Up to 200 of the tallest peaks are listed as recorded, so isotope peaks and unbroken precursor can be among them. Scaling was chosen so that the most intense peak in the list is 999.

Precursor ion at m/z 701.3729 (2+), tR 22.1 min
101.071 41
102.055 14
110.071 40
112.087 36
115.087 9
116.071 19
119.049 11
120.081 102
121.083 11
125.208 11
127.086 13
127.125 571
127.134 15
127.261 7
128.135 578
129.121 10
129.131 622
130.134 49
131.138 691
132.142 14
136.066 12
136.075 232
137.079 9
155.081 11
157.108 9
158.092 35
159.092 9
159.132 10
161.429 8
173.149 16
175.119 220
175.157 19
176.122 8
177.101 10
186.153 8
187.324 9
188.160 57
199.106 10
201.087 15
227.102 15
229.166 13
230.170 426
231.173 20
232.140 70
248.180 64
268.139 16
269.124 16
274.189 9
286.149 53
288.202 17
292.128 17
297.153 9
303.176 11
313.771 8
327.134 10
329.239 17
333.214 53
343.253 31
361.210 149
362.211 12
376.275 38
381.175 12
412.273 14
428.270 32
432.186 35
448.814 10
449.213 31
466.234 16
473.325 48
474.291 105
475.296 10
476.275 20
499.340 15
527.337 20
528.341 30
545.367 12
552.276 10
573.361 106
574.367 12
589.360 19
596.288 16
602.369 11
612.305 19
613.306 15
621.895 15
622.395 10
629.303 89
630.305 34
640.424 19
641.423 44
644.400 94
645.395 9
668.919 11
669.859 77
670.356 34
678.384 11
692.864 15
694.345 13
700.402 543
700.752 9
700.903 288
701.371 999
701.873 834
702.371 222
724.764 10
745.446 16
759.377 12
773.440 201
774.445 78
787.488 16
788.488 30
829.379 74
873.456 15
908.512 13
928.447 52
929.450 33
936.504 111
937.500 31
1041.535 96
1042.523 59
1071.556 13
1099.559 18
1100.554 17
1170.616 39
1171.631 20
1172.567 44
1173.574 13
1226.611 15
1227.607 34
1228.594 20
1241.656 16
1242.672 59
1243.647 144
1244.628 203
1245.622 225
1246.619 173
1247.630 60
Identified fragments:
| m/z | ion |
|---|---|
| 101.071 | Imm-Q |
| 102.055 | Imm-E |
| 112.087 | Imm-R-NH3 |
| 127.125 | reporter |
| 127.134 | reporter |
| 128.135 | reporter |
| 129.131 | reporter |
| 130.134 | reporter |
| 131.138 | reporter |
| 132.142 | reporter M+1 |
| 136.075 | Imm-Y |
| 137.079 | Imm-Y M+1 |
| 157.108 | y(1)-H2O |
| 158.092 | y(1)-NH3 |
| 175.119 | y(1) |
| 176.122 | y(1) M+1 |
| 201.087 | int. AE |
| 230.170 | tag ion |
| 231.173 | tag ion M+1 |
| 286.149 | y(2)-NH3 |
| 292.128 | int. YQ |
| 303.176 | y(2) |
| 327.134 | int. YY |
| 333.214 | a(1) |
| 361.210 | b(1) |
| 362.211 | b(1) M+1 |
| 449.213 | y(3)-NH3 |
| 466.234 | y(3) |
| 474.291 | b(2) |
| 475.296 | b(2) M+1 |
| 545.367 | a(3) |
| 573.361 | b(3) |
| 574.367 | b(3) M+1 |
| 629.303 | y(4) |
| 630.305 | y(4) M+1 |
| 644.400 | b(4) |
| 692.864 | prec-NH3++ |
| 701.371 | prec++ |
| 701.873 | prec++ M+1 |
| 702.371 | prec++ M+2 |
| 745.446 | a(5) |
| 773.440 | b(5) |
| 774.445 | b(5) M+1 |
| 829.379 | y(6) |
| 908.512 | a(6) |
| 928.447 | y(7) |
| 929.450 | y(7) M+1 |
| 936.504 | b(6) |
| 937.500 | b(6) M+1 |
| 1041.535 | y(8) |
| 1099.559 | b(7) |
| 1100.554 | b(7) M+1 |
| 1227.607 | b(8) |
Shortlist: {"(tmt)-MLVAEYYQR": "near certain"}
Modified residues: a TMT 6/10/11-plex tag on the N-terminus
Chemical formula: C61[13C]4H101N14[15N]O17S
Calculated monoisotopic mass: 1400.7325 Da
Explained intensity: 69%
Bond coverage: 8 of 8
Order not fixed by the main ion series: none
Likely co-fragmented peptide: (tmt)-PTVIFPGPEGR/2 at m/z 699.90, with y(2) 232.140, b(2) 428.270, b(3) 527.337, y(6) 612.305, b(4) 640.424, y(7) 759.377, b(5) 787.488

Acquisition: Biological source: Qipengyuania flava. Conditions of this sample: strain: 21-3; genome: CP032228; material: cells; genotype: wild type; medium: 2216E marine broth in artificial seawater. The sample was digested using trypsin. Which instrument and fragmentation? Q Exactive Plus and HCD.